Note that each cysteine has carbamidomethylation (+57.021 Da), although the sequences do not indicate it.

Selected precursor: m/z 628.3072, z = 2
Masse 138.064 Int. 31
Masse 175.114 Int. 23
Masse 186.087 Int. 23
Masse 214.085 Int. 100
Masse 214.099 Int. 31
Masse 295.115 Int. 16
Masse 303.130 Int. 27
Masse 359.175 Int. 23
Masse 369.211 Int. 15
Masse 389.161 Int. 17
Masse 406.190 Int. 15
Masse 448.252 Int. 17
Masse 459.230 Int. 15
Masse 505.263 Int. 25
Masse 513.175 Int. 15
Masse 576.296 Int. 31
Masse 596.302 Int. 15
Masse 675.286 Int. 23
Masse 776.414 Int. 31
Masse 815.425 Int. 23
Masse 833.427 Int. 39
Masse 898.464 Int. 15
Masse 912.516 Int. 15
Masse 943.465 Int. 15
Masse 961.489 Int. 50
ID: FM(ox)QGTVAVCAR (90%)
Molecular formula: C52H86N16O16S2
Monoisotopic mass: 1254.5849 Da
Explained intensity: 50%
Bond coverage: 6 of 10
Stretches of unproven order: F1-M2, T5-V6, C9-R11
Peak annotations:
ion	m/z
y9	961.489
y8	833.427
y5	576.296
y7	776.414
y4	505.263
int. QG	186.087
b3-64	359.175
y8-18	815.425
y3-17	389.161
b2	295.115
y3	406.190
prec-64^2	596.302
y9-18	943.465

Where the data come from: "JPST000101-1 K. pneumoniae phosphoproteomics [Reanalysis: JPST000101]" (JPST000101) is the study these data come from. Material from Klebsiella pneumoniae was analysed. Sample conditions: extract: phosphopeptide enrichment. Digestion: trypsin. Measured on TripleTOF 5600.